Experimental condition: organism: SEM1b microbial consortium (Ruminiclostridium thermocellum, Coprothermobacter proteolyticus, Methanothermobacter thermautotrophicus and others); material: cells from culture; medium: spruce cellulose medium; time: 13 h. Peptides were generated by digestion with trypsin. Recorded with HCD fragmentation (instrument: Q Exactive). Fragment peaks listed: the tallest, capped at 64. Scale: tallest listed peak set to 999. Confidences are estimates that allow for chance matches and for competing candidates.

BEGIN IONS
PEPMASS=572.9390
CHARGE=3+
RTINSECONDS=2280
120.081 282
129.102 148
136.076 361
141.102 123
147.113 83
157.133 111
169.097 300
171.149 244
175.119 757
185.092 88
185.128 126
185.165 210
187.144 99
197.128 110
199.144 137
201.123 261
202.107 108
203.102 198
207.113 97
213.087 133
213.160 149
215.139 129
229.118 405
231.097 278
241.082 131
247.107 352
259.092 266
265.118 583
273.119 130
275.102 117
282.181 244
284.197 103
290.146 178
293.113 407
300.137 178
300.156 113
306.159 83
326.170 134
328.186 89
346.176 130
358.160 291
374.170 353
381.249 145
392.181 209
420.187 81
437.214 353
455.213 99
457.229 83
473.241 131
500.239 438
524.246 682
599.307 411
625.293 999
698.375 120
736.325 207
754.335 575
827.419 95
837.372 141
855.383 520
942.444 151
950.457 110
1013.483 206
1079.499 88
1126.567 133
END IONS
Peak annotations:
175.12 → y1 +R
290.15 → y2 +D
437.21 → y3 +F
524.25 → y4 +S
625.29 → y5 +T
754.34 → y6 +E
855.38 → y7 +T
293.11 → b2 +EY
392.18 → b3 +V
273.12 → y2-NH3
420.19 → y3-NH3
736.33 → y6-H2O
837.37 → y7-H2O
950.46 → y8-H2O
1079.50 → y9-H2O
275.10 → b2-H2O
374.17 → b3-H2O
473.24 → b4-H2O
265.12 → a2
171.15 → int VV-CO
187.14 → int LT-CO
197.13 → int LT-H2O
199.14 → int VV
201.12 → int VE-CO
203.10 → int TE-CO
213.09 → int TE-H2O
215.14 → int LT
229.12 → int VE
231.10 → int TE
241.08 → int EE-H2O
259.09 → int EE
328.19 → int VVE
358.16 → int VEE
457.23 → int VVEE
120.08 → immonium F
136.08 → immonium Y
Best hit: EYVVEELTETSFDR [99%]
Modified residues: none | Calculated monoisotopic mass: 1715.7890 Da | Mass error: +3.6 ppm | Share of listed intensity explained: 68% | Backbone bonds with an ion: 9 of 13 | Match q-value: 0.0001 | From protein: Aspartate-semialdehyde dehydrogenase (asd, A3DE16) | Observed mass: 1715.795 Da | Residues whose order the peaks leave open: E1-Y2, V4-L7